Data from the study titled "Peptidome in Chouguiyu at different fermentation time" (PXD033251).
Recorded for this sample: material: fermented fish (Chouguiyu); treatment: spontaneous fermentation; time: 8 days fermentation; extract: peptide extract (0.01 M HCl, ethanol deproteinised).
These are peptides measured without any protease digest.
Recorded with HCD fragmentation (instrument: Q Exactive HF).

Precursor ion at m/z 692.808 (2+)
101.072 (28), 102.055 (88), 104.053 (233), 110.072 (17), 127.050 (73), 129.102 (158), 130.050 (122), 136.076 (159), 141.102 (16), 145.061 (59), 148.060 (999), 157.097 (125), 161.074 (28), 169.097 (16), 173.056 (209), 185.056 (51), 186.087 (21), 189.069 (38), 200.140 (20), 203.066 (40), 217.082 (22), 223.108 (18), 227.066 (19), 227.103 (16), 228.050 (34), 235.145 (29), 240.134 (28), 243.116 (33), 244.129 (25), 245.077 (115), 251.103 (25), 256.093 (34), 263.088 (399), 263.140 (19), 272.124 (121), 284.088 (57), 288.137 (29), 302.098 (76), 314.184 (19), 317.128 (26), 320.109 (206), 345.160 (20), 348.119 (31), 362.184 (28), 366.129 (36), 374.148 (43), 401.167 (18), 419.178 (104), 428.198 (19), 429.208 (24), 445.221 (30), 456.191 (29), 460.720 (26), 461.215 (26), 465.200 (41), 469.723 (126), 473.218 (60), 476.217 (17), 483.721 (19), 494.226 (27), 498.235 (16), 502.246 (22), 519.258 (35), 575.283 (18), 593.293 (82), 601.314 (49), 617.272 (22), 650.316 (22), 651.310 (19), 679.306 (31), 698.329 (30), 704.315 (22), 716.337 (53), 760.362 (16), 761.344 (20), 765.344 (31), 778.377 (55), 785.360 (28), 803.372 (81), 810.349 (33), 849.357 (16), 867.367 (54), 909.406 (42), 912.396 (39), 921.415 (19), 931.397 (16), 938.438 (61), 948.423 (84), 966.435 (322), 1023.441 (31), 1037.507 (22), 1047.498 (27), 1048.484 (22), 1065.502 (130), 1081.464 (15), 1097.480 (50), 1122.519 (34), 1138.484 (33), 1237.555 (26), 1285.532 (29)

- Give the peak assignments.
  y1+ at 148.060; y2+ at 263.088; b9+ at 966.435; immonium M at 104.053; GD internal at 173.056; y3+ at 320.109; immonium Y at 136.076; a2+ at 129.102; b10+ at 1065.502; b2+ at 157.097; y1-H2O+ at 130.050; VGD internal at 272.124; y2-H2O+ at 245.077; y4+ at 419.178; immonium E at 102.055; b9-H2O+ at 948.423; b8+ at 803.372; y3-H2O+ at 302.098; a9+ at 938.438; b5+ at 473.218; GD-CO internal at 145.061; b7+ at 716.337; DS-H2O internal at 185.056; y10+ at 1097.480; b6+ at 601.314; GMGQ internal at 374.148; DSYV internal at 465.200; DS internal at 203.066; y8+ at 912.396; GM internal at 189.069; DSY internal at 366.129; b11+ at 1122.519; DSY-H2O internal at 348.119; b7-H2O+ at 698.329; a5+ at 445.221; YV-CO internal at 235.145; b3+ at 288.137; b5-NH3+ at 456.191; y12+ at 1285.532; b8-H2O+ at 785.360; GM-CO internal at 161.074; immonium Q at 101.072; KDSY internal at 494.226; b10-H2O+ at 1047.498; MGQ internal at 317.128; b12+ at 1237.555; SY internal at 251.103; KD internal at 244.129; GQKD internal at 429.208; b10-NH3+ at 1048.484; a10+ at 1037.507; GQ internal at 186.087; b4+ at 345.160; YV internal at 263.140; b9++ at 483.721; GQK internal at 314.184; SY-CO internal at 223.108; y4-H2O+ at 401.167

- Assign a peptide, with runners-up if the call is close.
  1. VGMGQKDSYVGDE (almost certain, 99%)

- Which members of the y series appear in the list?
  y1, y2, y3, y4, y8, y10 and y12.

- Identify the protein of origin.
  Skeletal muscle alpha-actin (Q6TKP3), residues 47 to 59; it is shared, with other genes numbering 1.